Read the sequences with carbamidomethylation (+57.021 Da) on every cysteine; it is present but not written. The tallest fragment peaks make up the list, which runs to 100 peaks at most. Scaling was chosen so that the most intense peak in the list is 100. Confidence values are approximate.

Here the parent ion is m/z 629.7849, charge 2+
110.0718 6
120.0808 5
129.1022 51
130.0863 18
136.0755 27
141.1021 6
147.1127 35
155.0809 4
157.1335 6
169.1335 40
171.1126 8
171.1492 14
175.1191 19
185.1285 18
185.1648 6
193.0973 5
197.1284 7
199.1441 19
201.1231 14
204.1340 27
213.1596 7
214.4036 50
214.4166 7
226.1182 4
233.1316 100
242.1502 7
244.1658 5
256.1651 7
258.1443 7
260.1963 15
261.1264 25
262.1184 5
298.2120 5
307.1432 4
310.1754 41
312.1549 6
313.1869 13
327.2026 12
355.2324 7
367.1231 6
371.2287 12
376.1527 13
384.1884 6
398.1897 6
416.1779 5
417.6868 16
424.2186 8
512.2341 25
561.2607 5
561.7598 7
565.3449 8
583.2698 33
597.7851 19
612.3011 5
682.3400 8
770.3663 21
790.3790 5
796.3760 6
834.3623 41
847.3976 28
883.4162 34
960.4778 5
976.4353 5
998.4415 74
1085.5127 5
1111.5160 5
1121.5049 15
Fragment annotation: y1-H2O+ = 129.1022, y1-NH3+ = 130.0863, imm Y = 136.0755, y1+ = 147.1127, internal VA = 171.1126, b2-CH4SO+ = 197.1284, a2+ = 233.1316, internal VAS = 258.1443, b2+ = 261.1264, y2+ = 310.1754, b3-CH4SO+ = 312.1549, b3+ = 376.1527, internal DSNV = 416.1779, y4+ = 512.2341, y5+ = 583.2698, parent-CH4SO++ = 597.7851, b6-CH4SO+ = 612.3011, y6+ = 682.3400, b8-CH4SO+ = 770.3663, y7+ = 796.3760, b8+ = 834.3623, y8+ = 883.4162, y9+ = 998.4415, y10+ = 1111.5160
First choice: M(+15.99)LDSNVASDYK (confidence 99%)
Modifications: oxidation on M1
Formula: C52H83N13O21S
Theoretical neutral mass: 1257.5547 Da
Bonds covered: 10 of 10
Neutral mass: 1257.555 Da
Order not fixed by the main ion series: none

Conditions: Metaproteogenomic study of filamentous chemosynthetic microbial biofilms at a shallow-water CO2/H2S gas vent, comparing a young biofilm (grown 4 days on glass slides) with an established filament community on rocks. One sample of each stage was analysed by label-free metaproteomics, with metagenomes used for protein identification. Digestion: trypsin.